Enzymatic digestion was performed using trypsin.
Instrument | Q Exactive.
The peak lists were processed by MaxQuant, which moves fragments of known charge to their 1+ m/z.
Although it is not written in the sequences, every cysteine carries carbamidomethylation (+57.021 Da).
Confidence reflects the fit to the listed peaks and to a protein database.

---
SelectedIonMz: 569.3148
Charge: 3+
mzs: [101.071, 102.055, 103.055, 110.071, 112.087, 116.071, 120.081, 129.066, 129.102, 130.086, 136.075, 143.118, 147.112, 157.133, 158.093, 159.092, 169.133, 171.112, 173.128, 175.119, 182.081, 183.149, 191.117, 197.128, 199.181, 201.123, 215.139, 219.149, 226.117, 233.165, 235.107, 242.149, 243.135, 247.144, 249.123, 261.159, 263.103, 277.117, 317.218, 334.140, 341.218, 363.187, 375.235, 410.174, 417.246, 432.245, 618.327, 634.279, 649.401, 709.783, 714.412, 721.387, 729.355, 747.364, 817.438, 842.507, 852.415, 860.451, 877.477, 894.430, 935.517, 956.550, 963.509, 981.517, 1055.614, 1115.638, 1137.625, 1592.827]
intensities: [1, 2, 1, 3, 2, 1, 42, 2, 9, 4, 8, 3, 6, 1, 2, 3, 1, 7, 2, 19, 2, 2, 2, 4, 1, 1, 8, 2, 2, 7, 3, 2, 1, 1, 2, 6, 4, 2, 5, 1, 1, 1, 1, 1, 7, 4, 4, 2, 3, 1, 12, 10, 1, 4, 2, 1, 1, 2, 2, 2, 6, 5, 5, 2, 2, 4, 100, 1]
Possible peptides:
#1 IGAFDFVNKPLELSR (50%)
#2 LGAFDFVNKPLELSR (50%)
The sequence fits with Ile and with Leu.
Measured neutral mass: 1704.923 Da
Assigned peaks, taking the likeliest candidate: 102.06: immonium E, 112.09: immonium R-NH3, 120.08: immonium F, 143.12: a2, 158.09: y1-NH3, 171.11: b2, 175.12: y1, 242.15: b3, 334.14: int. AFD, 375.24: y3, 714.41: y6, 842.51: y7, 956.55: y8, 1055.61: y9, 1592.83: y14